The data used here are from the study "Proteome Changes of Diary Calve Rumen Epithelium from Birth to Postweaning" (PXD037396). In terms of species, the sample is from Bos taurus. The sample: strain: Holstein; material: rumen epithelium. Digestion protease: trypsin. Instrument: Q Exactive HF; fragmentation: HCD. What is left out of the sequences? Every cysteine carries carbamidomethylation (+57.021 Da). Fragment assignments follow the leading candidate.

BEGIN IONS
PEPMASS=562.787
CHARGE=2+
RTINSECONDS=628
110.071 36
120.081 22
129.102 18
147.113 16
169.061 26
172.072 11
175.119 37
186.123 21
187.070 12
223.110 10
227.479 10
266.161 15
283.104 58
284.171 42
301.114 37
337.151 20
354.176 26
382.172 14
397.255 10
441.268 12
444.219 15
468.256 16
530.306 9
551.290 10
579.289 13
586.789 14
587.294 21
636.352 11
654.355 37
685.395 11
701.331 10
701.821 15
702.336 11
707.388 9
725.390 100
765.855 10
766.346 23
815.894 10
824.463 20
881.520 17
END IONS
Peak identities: 147.113: y1; 284.171: y2; 397.255: y3; 654.355: y5; 725.390: y6; 824.463: y7; 187.070: b2; 301.114: b3; 129.102: y1-H2O; 266.161: y2-H2O; 707.388: y6-H2O; 169.061: b2-H2O; 283.104: b3-H2O; 382.172: b4-H2O; 172.072: internal-GN; 110.071: imm H
Best hit: EGNVAEQLHK (0.99)
PTMs: none
Chemical formula: C47H77N15O17
Calculated monoisotopic mass: 1123.5622 Da
Intensity explained: 55%
Bond coverage: 7 of 9
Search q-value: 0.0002
Order taken from the database: E1-G2, E6-Q7